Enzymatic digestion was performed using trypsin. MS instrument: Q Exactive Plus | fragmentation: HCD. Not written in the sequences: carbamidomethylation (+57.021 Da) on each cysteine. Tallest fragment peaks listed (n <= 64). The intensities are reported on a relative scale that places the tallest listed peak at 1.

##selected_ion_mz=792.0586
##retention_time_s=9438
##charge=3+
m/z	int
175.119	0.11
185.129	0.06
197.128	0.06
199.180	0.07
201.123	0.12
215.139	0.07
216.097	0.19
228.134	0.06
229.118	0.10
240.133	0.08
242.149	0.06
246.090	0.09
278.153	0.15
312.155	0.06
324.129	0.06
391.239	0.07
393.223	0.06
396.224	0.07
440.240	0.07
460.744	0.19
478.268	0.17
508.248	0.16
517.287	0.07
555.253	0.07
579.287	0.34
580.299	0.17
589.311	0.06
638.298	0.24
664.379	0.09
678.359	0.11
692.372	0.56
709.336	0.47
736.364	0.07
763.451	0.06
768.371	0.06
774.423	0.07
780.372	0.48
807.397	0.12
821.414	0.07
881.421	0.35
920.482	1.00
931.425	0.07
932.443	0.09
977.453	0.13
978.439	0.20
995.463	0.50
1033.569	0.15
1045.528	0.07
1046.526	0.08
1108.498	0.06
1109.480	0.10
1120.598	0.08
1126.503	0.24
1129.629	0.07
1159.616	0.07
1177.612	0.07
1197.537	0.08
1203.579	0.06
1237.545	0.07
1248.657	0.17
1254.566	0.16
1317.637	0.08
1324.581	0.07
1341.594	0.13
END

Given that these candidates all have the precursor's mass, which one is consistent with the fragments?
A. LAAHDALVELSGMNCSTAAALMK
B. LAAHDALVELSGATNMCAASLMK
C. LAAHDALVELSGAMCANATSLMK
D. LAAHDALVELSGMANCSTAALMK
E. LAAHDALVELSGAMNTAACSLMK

E = LAAHDALVELSGAMNTAACSLMK. Count the b and y ions that match: 18 for A, 22 for B, 22 for C, 20 for D and 26 for E.

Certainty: near certain
What each peak is:
185.13,b2
201.12,LS internal
216.10,NT internal
229.12,VE internal
246.09,MN internal
278.15,y2
324.13,AHD internal
391.24,y3
393.22,b4
396.22,b8^2+
460.74,b9^2+
478.27,y4
508.25,b5
517.29,b10^2+
579.29,b6
589.31,b12^2+
638.30,y5
664.38,a7
692.37,b7
709.34,y6
780.37,y7
881.42,y8
920.48,b9
977.45,y9-18
978.44,y9-17
995.46,y9
1033.57,b10
1108.50,y10-18
1109.48,y10-17
1120.60,b11
1126.50,y10
1159.62,b12-18
1177.61,b12
1197.54,y11
1237.55,y12-17
1248.66,b13
1254.57,y12
1341.59,y13